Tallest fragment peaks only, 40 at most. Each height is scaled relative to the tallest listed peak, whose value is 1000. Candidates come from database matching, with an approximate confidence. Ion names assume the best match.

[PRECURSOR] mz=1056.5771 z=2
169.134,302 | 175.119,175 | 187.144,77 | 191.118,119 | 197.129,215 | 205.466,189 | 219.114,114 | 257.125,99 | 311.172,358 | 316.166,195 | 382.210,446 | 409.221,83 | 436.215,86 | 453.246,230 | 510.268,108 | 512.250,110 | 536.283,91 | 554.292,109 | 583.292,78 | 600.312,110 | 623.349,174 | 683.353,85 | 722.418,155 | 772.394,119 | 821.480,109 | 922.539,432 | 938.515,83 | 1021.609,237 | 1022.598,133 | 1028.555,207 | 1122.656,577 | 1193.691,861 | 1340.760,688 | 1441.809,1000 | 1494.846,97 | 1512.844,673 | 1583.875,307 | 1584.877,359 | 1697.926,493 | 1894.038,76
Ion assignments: 175.119 y(1); 409.221 y(3); 510.268 y(4); 623.349 y(5); 722.418 y(6); 821.480 y(7); 922.539 y(8); 1021.609 y(9); 1122.656 y(10); 1193.691 y(11); 1340.760 y(12); 1441.809 y(13); 1512.844 y(14); 1583.875 y(15); 1697.926 y(16); 1894.038 y(18); 219.114 b(2); 316.166 b(3); 600.312 b(6); 772.394 b(8); 1494.846 y(14)-H2O; 938.515 y(18)-H2O²⁺; 512.250 b(5)-NH3; 583.292 b(6)-NH3; 1584.877 b(16)-H2O; 191.118 a(2); 169.134 int(PV-CO); 197.129 int(PV); 257.125 int(NAA); 311.172 int(PVN); 382.210 int(PVNA); 453.246 int(PVNAA); 554.292 int(PVNAAT)
Peptide: AFPVNAATFATVTVVLTYAR
Confidence: confident, 99%
Modified residues: none
Molecular formula: C99H154N24O27
Calculated monoisotopic mass: 2111.1415 Da
Cleavages seen: 17 of 19
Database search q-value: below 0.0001
Protein match: Mitochondrial basic amino acids transporter (SLC25A29, Q8N8R3)
Residues: 258-277
Taxon: Homo sapiens
Precursor neutral mass: 2111.140 Da

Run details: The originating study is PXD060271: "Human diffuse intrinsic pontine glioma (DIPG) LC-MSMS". The sample derives from Homo sapiens. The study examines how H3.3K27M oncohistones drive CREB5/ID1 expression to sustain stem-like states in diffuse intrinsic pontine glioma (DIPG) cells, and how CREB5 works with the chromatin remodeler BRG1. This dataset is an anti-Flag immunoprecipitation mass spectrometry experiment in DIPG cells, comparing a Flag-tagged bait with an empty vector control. Whole cell lysates pulled down with anti-Flag affinity gel; eluates run on SDS-PAGE, Coomassie-stained, all bands excised and in-gel digested; LC-MS/MS on Q Exactive HF; proteins searched against human UniProt at 1% FDR. The digest was prepared with trypsin. The fragmentation method was HCD, and the measurements were made on Q Exactive HF.